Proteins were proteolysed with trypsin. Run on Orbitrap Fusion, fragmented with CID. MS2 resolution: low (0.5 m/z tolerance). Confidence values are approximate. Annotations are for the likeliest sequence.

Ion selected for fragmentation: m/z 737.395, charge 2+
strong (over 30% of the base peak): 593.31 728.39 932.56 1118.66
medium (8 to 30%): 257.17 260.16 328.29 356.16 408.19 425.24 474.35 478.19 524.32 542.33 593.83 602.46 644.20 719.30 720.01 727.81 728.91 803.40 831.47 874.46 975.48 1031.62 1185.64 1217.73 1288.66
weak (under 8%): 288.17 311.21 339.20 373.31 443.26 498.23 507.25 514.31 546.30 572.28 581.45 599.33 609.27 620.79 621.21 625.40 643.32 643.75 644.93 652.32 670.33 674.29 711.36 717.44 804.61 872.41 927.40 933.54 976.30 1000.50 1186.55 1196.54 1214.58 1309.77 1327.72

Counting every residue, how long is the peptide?
The peptide has 15 residues.

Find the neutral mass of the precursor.
It is 1472.775 Da, since (m/z − 1.00728) × 2 gives that value.

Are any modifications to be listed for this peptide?
The answer is no.

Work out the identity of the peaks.
  257.17 b3
  260.16 y2
  328.29 a4
  339.20 b4-17
  356.16 b4
  373.31 y3
  425.24 b5-18
  443.26 b5
  474.35 y4
  514.31 a6
  524.32 b6-18
  542.33 b6
  602.46 y6
  625.40 b7-18
  643.32 b7
  644.93 y13(2+)
  717.44 y7
  728.39 precursor-18(2+)
  831.47 y8
  872.41 b9
  932.56 y9
  933.54 y9+i
  1000.50 b11
  1031.62 y10
  1118.66 y11
  1196.54 b13-18
  1214.58 b13
  1217.73 y12
  1288.66 y13
  1309.77 b14-18
  1327.72 b14

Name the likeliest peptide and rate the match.
GQAVSVTNDGATILK 99%

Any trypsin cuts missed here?
Zero.